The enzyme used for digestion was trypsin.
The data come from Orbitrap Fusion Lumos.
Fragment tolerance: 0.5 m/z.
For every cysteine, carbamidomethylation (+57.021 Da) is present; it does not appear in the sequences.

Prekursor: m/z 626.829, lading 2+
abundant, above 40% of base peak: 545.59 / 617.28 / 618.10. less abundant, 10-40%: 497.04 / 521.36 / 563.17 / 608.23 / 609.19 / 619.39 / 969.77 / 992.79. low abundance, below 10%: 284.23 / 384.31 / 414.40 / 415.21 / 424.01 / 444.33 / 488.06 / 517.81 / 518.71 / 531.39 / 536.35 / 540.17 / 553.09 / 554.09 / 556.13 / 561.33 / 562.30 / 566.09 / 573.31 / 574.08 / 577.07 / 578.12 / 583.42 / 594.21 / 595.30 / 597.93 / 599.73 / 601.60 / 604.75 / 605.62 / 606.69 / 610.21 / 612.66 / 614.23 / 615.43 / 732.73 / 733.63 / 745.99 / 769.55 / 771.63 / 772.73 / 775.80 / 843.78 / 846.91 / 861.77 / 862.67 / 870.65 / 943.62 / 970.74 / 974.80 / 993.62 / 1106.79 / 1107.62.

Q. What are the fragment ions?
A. 619.39: y5, 732.73: y6 +I, 861.77: y7 +E, 992.79: y8 +M, 497.04: y8²⁺, 545.59: y9²⁺ +P, 521.36: b4, 771.63: b6 +IH, 870.65: b7 +V, 969.77: b8 +V, 1106.79: b9 +H, 843.78: y7-H2O, 974.80: y8-H2O, 618.10: p-H2O²⁺, 862.67: y7 iso1, 970.74: b8 iso1, 993.62: y8 iso1, 1107.62: b9 iso1

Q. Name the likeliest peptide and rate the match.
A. YPMEIHVVHK
Estimated confidence: almost certain

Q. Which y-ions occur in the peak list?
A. y5, y6, y7, y8 and y9.

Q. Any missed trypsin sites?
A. No missed sites.

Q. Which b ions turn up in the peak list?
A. b4, b6, b7, b8 and b9.